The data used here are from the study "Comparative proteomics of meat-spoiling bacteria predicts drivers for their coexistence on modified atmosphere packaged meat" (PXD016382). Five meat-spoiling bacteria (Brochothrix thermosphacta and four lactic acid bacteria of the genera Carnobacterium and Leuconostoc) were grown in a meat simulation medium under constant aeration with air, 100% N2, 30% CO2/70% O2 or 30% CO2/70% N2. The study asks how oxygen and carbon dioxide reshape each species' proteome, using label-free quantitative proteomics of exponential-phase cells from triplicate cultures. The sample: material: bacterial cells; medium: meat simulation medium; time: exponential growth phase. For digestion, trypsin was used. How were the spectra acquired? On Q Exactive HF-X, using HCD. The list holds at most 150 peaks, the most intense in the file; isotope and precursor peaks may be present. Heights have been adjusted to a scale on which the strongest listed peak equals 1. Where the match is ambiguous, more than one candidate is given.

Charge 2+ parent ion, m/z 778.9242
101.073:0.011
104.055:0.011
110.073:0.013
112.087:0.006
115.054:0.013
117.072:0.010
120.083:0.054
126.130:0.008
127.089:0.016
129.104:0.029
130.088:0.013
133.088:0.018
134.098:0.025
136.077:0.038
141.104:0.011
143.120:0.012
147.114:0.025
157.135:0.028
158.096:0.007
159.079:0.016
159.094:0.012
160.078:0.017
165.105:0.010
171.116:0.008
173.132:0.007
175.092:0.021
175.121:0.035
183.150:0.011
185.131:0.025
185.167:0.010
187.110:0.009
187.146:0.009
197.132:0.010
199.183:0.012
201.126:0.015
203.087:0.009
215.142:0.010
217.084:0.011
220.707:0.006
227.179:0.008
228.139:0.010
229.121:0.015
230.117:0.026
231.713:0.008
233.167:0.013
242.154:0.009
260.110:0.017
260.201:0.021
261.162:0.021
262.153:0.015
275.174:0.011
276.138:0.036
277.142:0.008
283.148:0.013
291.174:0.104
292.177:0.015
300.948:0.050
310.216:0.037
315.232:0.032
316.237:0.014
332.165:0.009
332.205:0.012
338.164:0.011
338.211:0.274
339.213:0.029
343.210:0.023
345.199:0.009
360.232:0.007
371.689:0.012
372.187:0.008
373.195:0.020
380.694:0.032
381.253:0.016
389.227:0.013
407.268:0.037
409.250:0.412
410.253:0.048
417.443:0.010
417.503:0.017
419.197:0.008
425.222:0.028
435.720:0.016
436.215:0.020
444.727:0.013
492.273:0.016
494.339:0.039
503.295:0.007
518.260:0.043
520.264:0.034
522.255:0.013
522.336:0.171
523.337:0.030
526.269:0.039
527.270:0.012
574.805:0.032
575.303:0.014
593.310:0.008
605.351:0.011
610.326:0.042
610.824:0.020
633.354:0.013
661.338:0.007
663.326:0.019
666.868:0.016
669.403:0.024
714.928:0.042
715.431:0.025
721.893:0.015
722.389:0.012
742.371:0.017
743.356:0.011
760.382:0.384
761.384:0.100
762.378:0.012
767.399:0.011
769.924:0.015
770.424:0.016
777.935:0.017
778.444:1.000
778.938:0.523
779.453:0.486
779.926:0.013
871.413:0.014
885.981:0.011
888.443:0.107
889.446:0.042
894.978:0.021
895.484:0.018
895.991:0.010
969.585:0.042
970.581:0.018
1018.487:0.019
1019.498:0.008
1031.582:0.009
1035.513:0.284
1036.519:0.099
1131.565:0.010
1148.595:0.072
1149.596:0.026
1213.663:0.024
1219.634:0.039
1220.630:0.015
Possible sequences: {"[Gln->pyro-Glu]-QIIAIFQPHTYSR": 0.99}
Mods: cyclisation to pyroglutamate on the N-terminus | Theoretical neutral mass: 1555.8147 Da | Error: +12.3 ppm | Cleavages seen: 11 of 12 | Neutral mass: 1555.834 Da | Order taken from the database: Q1-I2
Marked peaks: 101.07 immonium Q, 110.07 immonium H, 112.09 immonium R-NH3, 120.08 immonium F, 136.08 immonium Y, 157.14 internal IA-CO, 158.10 y1-NH3, 175.12 y1, 185.13 internal IA, 197.13 a2, 199.18 internal II-CO, 227.18 internal II, 233.17 internal IF-CO, 261.16 internal IF, 262.15 y2, 276.14 internal FQ, 277.14 internal FQ M+1, 310.22 a3, 338.21 b3, 339.21 b3 M+1, 371.69 y6-H2O++, 380.69 y6++, 381.25 a4, 409.25 b4, 410.25 b4 M+1, 425.22 y3, 435.72 y7-H2O++, 436.22 y7-NH3++, 444.73 y7++, 494.34 a5, 518.26 y8++, 522.34 b5, 523.34 b5 M+1, 526.27 y4, 527.27 y4 M+1, 574.81 y9++, 575.30 y9++ M+1, 610.33 y10++, 610.82 y10++ M+1, 663.33 y5, 666.87 y11++, 669.40 b6, 742.37 y6-H2O, 743.36 y6-NH3, 760.38 y6, 761.38 y6 M+1, 769.92 prec-H2O++, 770.42 prec-NH3++, 871.41 y7-NH3, 888.44 y7, 889.45 y7 M+1, 1018.49 y8-NH3, 1019.50 y8-NH3 M+1, 1031.58 b9, 1035.51 y8, 1036.52 y8 M+1, 1131.57 y9-NH3, 1148.60 y9, 1149.60 y9 M+1, 1219.63 y10, 1220.63 y10 M+1